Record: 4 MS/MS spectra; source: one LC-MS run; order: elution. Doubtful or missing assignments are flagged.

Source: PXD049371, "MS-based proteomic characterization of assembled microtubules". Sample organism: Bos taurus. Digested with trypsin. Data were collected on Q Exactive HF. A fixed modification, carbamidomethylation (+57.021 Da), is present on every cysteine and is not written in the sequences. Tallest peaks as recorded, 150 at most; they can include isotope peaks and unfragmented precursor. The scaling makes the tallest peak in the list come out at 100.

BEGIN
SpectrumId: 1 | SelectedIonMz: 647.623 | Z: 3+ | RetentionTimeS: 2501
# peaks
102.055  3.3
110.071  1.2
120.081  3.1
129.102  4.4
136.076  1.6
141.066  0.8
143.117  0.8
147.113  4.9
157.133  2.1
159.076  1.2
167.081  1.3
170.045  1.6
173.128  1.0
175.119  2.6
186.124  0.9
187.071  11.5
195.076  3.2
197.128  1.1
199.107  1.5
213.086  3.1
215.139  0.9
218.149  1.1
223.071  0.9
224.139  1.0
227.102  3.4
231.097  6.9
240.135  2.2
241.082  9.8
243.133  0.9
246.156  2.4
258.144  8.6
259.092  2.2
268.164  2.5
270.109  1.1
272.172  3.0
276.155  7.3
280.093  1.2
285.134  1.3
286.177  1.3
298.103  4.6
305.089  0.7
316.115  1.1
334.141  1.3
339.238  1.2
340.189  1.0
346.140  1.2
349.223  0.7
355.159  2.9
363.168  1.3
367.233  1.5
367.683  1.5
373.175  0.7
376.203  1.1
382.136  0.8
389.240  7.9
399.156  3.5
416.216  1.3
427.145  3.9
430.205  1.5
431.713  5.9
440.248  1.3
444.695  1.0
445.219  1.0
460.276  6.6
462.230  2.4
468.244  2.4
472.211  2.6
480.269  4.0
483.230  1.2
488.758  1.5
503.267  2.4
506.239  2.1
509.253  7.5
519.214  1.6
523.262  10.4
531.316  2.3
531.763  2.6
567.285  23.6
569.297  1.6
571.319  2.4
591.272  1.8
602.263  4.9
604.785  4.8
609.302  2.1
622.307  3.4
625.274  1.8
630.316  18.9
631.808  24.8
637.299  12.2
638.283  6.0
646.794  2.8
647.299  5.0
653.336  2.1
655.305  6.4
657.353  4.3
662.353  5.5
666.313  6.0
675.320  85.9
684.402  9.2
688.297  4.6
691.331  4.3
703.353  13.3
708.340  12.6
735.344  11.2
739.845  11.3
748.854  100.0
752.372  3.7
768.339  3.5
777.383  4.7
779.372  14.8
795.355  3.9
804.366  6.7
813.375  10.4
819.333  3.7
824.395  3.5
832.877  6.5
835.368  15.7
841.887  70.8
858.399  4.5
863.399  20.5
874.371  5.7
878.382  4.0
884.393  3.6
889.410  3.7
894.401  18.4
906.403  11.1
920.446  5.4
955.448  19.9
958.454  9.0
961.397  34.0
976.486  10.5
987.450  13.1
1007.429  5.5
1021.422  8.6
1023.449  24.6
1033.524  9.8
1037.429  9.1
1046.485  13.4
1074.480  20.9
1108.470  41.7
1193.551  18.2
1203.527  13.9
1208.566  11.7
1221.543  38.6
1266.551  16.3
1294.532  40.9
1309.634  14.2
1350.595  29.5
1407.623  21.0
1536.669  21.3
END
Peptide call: EEGEFSEAREDMAALEK (confidence 0.99)
Modified residues: none
Molecular formula: C80H125N21O33S
Bond coverage: 15 of 16
Precursor neutral mass: 1939.847 Da
Assignments: 147.113: y1, 276.155: y2, 389.240: y3, 460.276: y4, 531.316: y5, 662.353: y6, 777.383: y7, 531.763: y9 2+, 567.285: y10 2+, 631.808: y11 2+, 675.320: y12 2+, 748.854: y13 2+, 813.375: y14 2+, 841.887: y15 2+, 906.403: y16 2+, 259.092: b2, 316.115: b3, 129.102: y1-H2O, 258.144: y2-H2O, 666.313: y12-H2O 2+, 739.845: y13-H2O 2+, 804.366: y14-H2O 2+, 832.877: y15-H2O 2+, 241.082: b2-H2O, 298.103: b3-H2O, 427.145: b4-H2O, 102.055: a1, 231.097: a2, 334.141: internal GEF, 472.211: internal ARED, 120.081: imm. F

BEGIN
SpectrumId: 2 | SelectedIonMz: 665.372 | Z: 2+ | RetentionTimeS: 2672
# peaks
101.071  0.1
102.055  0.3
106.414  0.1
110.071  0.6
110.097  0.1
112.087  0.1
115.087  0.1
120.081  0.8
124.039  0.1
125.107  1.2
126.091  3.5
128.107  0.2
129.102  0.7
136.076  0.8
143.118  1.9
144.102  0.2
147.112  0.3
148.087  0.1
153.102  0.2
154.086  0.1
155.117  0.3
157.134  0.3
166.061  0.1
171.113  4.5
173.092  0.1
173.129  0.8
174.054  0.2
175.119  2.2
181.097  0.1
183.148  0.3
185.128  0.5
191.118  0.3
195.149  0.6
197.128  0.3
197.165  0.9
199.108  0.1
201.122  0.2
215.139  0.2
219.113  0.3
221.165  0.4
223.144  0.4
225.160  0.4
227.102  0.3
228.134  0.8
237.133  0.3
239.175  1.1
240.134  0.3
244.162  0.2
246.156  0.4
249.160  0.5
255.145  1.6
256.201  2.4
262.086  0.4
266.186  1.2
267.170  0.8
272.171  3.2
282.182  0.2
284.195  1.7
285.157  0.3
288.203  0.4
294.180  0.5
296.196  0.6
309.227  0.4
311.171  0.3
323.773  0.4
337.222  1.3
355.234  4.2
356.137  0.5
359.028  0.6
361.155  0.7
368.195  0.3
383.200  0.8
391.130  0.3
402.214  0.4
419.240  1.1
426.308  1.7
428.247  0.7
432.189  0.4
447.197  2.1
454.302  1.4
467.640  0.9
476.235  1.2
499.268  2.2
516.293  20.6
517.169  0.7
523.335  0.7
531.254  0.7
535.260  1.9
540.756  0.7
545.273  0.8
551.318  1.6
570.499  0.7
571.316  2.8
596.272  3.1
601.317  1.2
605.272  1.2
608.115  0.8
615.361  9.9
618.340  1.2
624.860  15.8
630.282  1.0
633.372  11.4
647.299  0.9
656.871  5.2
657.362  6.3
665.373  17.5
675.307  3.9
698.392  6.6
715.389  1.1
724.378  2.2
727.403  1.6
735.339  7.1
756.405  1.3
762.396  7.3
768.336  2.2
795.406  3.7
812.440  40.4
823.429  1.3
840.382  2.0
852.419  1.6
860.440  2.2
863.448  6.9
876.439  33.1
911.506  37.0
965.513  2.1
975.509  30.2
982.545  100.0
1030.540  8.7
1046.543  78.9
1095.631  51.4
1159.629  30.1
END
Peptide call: [+42.0106]-KLAVNM[+15.9949]VPFPR (confidence 0.90)
Modified residues: acetylation on the N-terminus and oxidation on M6
Molecular formula: C61H100N16O15S
Bond coverage: 10 of 10
Precursor neutral mass: 1328.729 Da
Assignments: 175.119: y1, 272.171: y2, 419.240: y3, 516.293: y4, 615.361: y5, 762.396: y6, 876.439: y7, 975.509: y8, 1046.543: y9, 1159.629: y10, 171.113: b1, 284.195: b2, 355.234: b3, 454.302: b4, 911.506: b8, 255.145: y2-NH3, 402.214: y3-NH3, 499.268: y4-NH3, 812.440: y7-CH4SO, 982.545: y9-CH4SO, 1095.631: y10-CH4SO, 266.186: b2-H2O, 267.170: b2-NH3, 337.222: b3-H2O, 551.318: b5-NH3, 143.118: a1, 256.201: a2, 426.308: a4, 633.372: parent-CH4SO 2+, 665.373: parent 2+, 157.134: internal LA-CO, 185.128: internal LA, 197.128: internal VP, 262.086: internal NM[+15.9949], 285.157: internal AVN, 361.155: internal VNM[+15.9949], 432.189: internal AVNM[+15.9949], 112.087: imm. R-NH3, 120.081: imm. F

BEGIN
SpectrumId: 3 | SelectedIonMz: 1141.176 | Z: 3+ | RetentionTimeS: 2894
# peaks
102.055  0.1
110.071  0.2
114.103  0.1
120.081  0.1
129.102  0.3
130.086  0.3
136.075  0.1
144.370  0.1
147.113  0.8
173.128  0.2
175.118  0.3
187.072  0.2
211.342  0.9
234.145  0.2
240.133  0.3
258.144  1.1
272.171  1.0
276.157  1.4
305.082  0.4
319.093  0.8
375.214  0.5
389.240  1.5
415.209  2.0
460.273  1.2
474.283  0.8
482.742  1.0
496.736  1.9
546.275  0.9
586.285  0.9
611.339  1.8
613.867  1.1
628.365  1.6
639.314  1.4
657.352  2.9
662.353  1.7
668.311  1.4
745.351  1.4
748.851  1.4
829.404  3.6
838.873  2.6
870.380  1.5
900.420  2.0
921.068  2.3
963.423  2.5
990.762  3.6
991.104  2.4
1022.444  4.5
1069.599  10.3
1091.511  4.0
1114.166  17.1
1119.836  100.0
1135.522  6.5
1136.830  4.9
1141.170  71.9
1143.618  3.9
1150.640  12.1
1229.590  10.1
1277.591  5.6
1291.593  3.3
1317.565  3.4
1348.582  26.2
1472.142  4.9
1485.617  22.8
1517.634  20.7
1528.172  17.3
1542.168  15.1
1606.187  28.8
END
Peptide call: RAFVHW[+31.9898]YVGEGM[+15.9949]EEGEFSEAREDMAALEK (confidence 0.40)
Precursor neutral mass: 3420.506 Da
Assignments: 147.113: y1, 276.157: y2, 389.240: y3, 460.273: y4, 662.353: y6, 748.851: y13 2+, 375.214: b3, 474.283: b4, 611.339: b5, 829.404: b6, 415.209: b6 2+, 496.736: b7 2+, 546.275: b8 2+, 1277.591: b10, 639.314: b10 2+, 870.380: b14 2+, 963.423: b16 2+, 129.102: y1-H2O, 130.086: y1-NH3, 258.144: y2-H2O, 1119.836: parent-CH4SO 3+, 1141.170: parent 3+, 102.055: imm. E, 110.071: imm. H, 120.081: imm. F, 136.075: imm. Y

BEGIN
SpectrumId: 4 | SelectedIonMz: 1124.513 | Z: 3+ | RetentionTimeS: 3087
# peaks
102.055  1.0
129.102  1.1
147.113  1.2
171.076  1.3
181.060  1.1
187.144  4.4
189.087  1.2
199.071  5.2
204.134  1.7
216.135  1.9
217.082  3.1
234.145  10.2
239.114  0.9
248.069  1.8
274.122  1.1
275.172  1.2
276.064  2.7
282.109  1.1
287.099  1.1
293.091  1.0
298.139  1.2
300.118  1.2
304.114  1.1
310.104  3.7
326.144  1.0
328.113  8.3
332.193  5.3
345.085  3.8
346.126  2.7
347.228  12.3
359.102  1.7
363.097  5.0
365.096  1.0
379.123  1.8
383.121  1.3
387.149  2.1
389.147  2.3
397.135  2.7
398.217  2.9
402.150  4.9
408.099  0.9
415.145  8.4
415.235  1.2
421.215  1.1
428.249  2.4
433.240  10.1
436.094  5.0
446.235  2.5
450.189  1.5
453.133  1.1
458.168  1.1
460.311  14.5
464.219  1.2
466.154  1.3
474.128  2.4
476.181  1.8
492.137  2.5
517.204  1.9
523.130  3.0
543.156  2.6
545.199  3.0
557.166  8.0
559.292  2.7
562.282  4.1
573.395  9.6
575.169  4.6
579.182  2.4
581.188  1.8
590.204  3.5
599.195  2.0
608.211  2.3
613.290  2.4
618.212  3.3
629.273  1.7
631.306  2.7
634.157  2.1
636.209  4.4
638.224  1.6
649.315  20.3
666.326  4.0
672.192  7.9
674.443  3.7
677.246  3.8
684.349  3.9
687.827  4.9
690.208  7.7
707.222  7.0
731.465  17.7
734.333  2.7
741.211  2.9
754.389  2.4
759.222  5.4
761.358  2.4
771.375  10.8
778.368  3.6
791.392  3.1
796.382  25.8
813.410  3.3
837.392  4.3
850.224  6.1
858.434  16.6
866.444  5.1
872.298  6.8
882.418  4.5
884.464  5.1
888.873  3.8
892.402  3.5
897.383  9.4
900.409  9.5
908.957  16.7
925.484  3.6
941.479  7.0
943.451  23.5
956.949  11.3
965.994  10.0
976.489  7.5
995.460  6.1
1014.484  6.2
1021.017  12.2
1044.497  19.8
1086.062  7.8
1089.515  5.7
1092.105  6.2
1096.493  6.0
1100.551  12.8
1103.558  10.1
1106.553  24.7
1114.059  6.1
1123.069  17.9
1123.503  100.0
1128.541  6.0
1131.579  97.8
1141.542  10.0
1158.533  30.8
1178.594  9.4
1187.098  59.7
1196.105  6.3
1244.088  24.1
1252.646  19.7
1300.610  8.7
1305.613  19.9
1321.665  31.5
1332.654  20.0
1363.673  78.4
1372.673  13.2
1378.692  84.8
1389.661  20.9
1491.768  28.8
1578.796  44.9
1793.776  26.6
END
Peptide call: ESESCDCLQGFQLTHSLGGGTGS[+27.9949]GM[+15.9949]GTLLISK (confidence 0.15); alternatively ESESCDCLQGFQLTHS[+27.9949]LGGGTGSGM[+15.9949]GTLLISK (confidence 0.10); alternatively ESESCDCLQGFQLTHSLGGGT[+27.9949]GSGM[+15.9949]GTLLISK (confidence 0.05); alternatively ESESCDCLQGFQLT[+27.9949]HSLGGGTGSGM[+15.9949]GTLLISK (confidence 0.05)
The fragments leave the site open.
Precursor neutral mass: 3370.517 Da
Assignments (top candidate): 147.113: y1, 234.145: y2, 347.228: y3, 460.311: y4, 573.395: y5, 674.443: y6, 731.465: y7, 965.994: y20 2+, 1103.558: y22 2+, 1196.105: y24 2+, 1252.646: y25 2+, 1332.654: y26 2+, 217.082: b2, 346.126: b3, 129.102: y1-H2O, 216.135: y2-H2O, 1021.017: y21-H2O 2+, 1187.098: y24-H2O 2+, 199.071: b2-H2O, 328.113: b3-H2O, 415.145: b4-H2O, 575.169: b5-H2O, 690.208: b6-H2O, 850.224: b7-H2O, 102.055: a1, 189.087: a2, 304.114: internal SES, 326.144: internal THS, 345.085: internal SCD-H2O, 363.097: internal SCD, 389.147: internal DCL, 436.094: internal CDC, 492.137: internal ESCD, 517.204: internal DCLQ, 523.130: internal SCDC